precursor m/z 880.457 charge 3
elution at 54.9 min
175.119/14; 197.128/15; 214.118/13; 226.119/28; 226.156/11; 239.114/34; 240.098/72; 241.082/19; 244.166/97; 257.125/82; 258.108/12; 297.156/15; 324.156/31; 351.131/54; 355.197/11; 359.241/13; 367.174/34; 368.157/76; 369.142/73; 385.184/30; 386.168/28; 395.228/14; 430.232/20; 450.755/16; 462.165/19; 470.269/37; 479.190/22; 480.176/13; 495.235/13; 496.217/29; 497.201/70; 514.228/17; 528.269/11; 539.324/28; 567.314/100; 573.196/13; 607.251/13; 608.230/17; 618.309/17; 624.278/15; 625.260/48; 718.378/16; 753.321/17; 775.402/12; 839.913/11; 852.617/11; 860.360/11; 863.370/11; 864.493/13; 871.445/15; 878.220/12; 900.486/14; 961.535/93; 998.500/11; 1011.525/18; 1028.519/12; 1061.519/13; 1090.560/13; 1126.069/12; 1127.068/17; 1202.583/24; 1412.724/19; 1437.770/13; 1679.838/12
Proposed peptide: KADTTTPTTID(cam)PIHEPPSLPPEPK
How sure: unlikely, 35%
Precursor neutral mass: 2638.349 Da
Interpreted peaks: y2-H2O at 226.16, y2 at 244.17, b3-H2O at 297.16, int EPP at 324.16, y3-H2O at 355.20, int PPSL at 395.23, y4 at 470.27, y5 at 567.31, b6 at 618.31, b14++ at 775.40, b15++ at 839.91, y8 at 864.49, y9 at 961.54, y18++ at 1011.53, b19-NH3++ at 1028.52, y10 at 1090.56, b11 at 1202.58, b13 at 1412.72, y13 at 1437.77

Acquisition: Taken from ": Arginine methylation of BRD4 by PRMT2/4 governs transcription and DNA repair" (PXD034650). The sample derives from Homo sapiens. Experimental condition: strain: HEK293T; material: Myc-BRD4 immunoprecipitate gel band; genotype: overexpression of Myc-BRD4. Protease for the digest: trypsin. Instrument: Orbitrap Fusion Lumos (fragmentation by HCD).